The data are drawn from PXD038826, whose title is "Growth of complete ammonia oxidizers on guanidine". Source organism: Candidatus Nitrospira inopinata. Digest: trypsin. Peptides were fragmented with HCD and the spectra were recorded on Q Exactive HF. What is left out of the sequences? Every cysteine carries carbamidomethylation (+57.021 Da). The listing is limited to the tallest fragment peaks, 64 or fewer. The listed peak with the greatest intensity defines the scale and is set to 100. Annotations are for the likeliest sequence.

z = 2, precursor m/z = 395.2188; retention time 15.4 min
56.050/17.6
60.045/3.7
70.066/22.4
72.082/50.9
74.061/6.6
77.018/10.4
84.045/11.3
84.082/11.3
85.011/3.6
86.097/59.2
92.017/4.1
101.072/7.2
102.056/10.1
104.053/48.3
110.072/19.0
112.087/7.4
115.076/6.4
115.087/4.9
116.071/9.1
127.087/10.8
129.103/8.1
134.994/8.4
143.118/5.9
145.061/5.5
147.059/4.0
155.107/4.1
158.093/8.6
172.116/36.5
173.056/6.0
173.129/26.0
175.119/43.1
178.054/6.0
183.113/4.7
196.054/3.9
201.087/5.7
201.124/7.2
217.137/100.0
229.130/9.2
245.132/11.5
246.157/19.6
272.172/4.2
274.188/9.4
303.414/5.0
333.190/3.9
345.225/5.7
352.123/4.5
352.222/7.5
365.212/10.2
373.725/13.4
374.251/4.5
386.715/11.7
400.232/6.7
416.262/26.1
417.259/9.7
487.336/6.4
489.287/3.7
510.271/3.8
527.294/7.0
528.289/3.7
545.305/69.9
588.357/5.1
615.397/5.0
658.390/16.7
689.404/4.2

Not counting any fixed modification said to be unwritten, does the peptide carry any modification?
No reportable modification.

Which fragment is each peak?
mz,ion
175.119,y1
246.157,y2
345.225,y3
416.262,y4
545.305,y5
658.390,y6
245.132,b2
158.093,y1-NH3
229.130,y2-NH3
527.294,y5-H2O
217.137,a2
201.087,int. EA
72.082,Imm-V
84.045,Imm-E-H2O
86.097,Imm-L/I
102.056,Imm-E
104.053,Imm-M
112.087,Imm-R-NH3

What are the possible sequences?
MIEAVAR, near certain, 99%

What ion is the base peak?
m/z 217.137 is assigned as a2, that is, the first 2 residues (MI), charge 1+, minus CO.

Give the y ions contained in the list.
y1, y2, y3, y4, y5 and y6.

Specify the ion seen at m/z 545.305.
At m/z 545.305 the ion is y5, which denotes the last 5 residues (EAVAR), charge 1+.

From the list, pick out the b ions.
b2.